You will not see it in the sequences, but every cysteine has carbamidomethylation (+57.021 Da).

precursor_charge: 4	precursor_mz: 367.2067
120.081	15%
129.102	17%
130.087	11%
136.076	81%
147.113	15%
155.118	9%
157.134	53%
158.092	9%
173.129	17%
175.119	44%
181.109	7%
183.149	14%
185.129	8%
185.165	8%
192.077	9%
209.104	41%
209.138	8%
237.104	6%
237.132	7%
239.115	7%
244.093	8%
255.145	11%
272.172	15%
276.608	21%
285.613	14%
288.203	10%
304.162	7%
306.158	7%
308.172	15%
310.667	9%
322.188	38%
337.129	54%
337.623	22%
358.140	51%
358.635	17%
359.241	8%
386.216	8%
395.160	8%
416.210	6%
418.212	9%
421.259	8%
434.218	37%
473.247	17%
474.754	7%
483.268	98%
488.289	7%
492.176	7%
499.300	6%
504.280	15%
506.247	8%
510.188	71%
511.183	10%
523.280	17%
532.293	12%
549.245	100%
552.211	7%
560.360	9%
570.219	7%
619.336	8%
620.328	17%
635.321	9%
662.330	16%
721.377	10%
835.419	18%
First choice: IAHVPLNTHPNPR
Posterior probability: 99%
Mods: none
Monoisotopic mass: 1464.7950 Da
Precursor mass error: +1.8 ppm
Intensity explained: 32%
Cleavages seen: 11 of 12
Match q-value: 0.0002
Cleavage: one end was not made by the enzyme
Matched peaks: 157.134 -> a2, 158.092 -> y1-NH3, 175.119 -> y1, 185.129 -> b2, 255.145 -> y2-NH3, 272.172 -> y2, 308.172 -> internal AHV, 310.667 -> y5²⁺, 322.188 -> b3, 386.216 -> y3, 418.212 -> y7²⁺, 421.259 -> b4, 474.754 -> y8²⁺, 483.268 -> y4, 523.280 -> y9²⁺, 532.293 -> b10-NH3²⁺, 620.328 -> y5, 721.377 -> y6, 835.419 -> y7

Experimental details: Biological source: Moorella thermoacetica ATCC 39073. The sample: strain: ATCC 39073. Protease used: trypsin. The instrument in this experiment was Orbitrap Fusion Lumos; ions were fragmented by HCD.